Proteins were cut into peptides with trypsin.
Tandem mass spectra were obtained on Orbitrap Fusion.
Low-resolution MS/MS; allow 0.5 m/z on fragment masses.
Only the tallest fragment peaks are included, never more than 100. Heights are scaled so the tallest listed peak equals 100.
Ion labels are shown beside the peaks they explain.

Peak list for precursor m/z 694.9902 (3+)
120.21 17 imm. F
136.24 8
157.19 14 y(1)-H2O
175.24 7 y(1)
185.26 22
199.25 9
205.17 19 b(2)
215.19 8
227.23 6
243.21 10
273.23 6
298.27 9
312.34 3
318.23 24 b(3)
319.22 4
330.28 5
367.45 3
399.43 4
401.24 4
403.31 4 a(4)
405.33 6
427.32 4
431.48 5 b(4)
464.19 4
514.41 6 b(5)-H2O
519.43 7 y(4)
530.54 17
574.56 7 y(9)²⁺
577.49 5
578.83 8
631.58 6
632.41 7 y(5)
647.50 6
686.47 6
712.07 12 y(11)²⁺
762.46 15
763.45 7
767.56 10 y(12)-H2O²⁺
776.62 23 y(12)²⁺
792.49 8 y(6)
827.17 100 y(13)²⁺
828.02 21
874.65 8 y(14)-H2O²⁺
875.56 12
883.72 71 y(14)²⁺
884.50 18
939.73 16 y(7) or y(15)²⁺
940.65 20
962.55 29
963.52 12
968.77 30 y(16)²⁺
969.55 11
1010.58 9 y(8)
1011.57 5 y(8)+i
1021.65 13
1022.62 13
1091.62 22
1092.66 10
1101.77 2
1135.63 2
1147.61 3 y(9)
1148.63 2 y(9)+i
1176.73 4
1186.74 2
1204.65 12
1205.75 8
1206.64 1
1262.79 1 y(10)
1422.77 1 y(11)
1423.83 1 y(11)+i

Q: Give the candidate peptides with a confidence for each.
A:
- FGLLTEC[Carbamidomethyl]DHAFC[Carbamidomethyl]IAC[Carbamidomethyl]IR (confidence 99%)

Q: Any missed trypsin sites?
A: None present.

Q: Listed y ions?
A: y1, y4, y5, y6, y8, y9, y10, y11, y12, y13, y14 and y16.